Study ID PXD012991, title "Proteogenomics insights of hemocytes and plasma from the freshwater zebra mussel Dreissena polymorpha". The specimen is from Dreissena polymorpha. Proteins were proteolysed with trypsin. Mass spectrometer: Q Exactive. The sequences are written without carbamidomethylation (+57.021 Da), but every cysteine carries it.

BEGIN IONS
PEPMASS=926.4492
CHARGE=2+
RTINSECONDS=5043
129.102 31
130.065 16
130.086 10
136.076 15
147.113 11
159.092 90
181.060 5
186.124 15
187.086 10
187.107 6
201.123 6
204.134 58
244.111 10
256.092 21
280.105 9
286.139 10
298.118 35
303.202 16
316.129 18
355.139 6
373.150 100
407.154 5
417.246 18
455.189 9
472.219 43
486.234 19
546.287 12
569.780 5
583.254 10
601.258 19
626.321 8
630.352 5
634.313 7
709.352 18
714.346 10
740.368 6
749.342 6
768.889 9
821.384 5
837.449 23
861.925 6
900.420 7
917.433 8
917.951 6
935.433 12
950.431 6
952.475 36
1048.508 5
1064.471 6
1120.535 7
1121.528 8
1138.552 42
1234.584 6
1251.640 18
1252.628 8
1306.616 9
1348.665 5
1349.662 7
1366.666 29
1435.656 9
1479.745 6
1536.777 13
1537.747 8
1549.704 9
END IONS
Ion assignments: y1 +K (147.11); y2 +G (204.13); y3 +V (303.20); y4 +N (417.25); y5 +E (546.29); y6 +Y (709.35); y7 +K (837.45); y8 +D (952.48); y9 +W (1138.55); y9^2 (569.78); y10 +L (1251.64); y10^2 (626.32); y11 +D (1366.67); y12 +L (1479.75); y13 +G (1536.78); y13^2 (768.89); y14^2 +W (861.93); b2 +[+42.0106]-SW (316.13); b3 +G (373.15); b4 +L (486.23); b5 +D (601.26); b6 +L (714.35); b7 +W (900.42); b10 +DKY (1306.62); b11 +E (1435.66); b12 +N (1549.70); y1-H2O (129.10); y1-NH3 (130.09); y2-H2O (186.12); y2-NH3 (187.11); y9-H2O (1120.54); y9-NH3 (1121.53); y11-H2O (1348.67); b2-H2O (298.12); b3-H2O (355.14); b5-H2O (583.25); prec-H2O^2 (917.43); internal-GLD (286.14); internal-YEN (407.15); internal-WGLD (472.22); Y immonium (136.08); W immonium (159.09); y11-H2O 13C (1349.66)
What it could be:
  [+42.0106]-SWGLDLWDKYENVGK, probability 0.99
Precursor mass error: -0.0 ppm | Backbone bonds with an ion: 14 of 14 | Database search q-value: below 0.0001 | Source protein: Formin-binding protein 1-like (DPMN_154553, A0A9D4FR11) | Location: 2-16 | Neutral mass: 1850.884 Da | Order not fixed by the main ion series: none